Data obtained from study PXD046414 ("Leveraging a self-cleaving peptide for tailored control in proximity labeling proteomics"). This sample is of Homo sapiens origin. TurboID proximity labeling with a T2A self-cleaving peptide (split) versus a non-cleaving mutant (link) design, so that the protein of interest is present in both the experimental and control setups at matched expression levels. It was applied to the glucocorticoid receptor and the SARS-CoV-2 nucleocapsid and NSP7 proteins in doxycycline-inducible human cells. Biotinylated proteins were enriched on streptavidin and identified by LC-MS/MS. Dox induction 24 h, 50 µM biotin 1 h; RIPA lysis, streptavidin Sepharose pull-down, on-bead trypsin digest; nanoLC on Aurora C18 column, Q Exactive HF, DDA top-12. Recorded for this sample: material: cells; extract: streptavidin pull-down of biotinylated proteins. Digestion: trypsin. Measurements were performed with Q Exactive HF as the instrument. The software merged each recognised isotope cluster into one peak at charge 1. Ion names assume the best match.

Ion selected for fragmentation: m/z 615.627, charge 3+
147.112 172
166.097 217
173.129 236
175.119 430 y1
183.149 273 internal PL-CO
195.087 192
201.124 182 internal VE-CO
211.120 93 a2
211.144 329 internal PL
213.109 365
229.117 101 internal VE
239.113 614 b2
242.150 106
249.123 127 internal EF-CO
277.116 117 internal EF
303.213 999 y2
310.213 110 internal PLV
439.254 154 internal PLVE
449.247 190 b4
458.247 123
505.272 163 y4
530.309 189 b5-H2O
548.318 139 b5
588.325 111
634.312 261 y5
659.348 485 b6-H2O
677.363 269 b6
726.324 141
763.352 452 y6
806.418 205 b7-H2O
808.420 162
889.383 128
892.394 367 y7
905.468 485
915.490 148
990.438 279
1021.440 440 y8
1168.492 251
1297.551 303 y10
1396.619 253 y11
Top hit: HTPLVEFEEEESDKR (prob. 99%)
PTMs: none | Theoretical neutral mass: 1843.8588 Da | Protein match: Methylcrotonoyl-CoA carboxylase subunit alpha, mitochondrial (MCCC1, Q96RQ3) | Protein positions: 708-722 | Species: Homo sapiens | Stretches of unproven order: H1-T2, P3-L4, S12-D13